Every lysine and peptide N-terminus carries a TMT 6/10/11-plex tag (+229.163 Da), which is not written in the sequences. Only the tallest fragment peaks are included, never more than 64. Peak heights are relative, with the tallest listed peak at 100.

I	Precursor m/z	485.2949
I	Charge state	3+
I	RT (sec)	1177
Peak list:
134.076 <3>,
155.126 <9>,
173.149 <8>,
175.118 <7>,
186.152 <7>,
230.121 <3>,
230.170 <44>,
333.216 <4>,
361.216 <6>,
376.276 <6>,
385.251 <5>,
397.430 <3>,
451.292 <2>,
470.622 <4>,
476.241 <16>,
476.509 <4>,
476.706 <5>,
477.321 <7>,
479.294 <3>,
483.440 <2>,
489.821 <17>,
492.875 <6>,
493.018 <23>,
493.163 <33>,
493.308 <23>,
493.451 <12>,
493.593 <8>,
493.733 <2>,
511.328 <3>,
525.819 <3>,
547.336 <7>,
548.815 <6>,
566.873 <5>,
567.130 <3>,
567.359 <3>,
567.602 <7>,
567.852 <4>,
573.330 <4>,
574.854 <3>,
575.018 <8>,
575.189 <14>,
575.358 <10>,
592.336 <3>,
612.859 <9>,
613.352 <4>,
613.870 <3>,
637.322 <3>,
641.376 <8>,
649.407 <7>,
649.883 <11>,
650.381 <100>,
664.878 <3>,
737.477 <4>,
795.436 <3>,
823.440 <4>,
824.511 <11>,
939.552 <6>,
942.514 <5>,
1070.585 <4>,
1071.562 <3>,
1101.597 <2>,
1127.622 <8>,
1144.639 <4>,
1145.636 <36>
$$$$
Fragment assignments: 230.17: whole tag; 333.22: a1; 361.22: b1; 376.28: y1; 476.24: b2; 477.32: y2; 479.29: precursor-H2O+++; 489.82: y5++; 547.34: y6++
Best match: MDSGKTK
Match probability: 0.90
Mass error: +3.4 ppm; Backbone bonds with an ion: 4 of 6; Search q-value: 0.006; Source protein: Ribosome biogenesis protein BRX1 homolog (BRIX1, Q8TDN6)

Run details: Organisms in this study: Homo sapiens and Rattus norvegicus. Protease for the digest: Arg-C. Note that the data were acquired on Orbitrap Fusion Lumos with HCD fragmentation.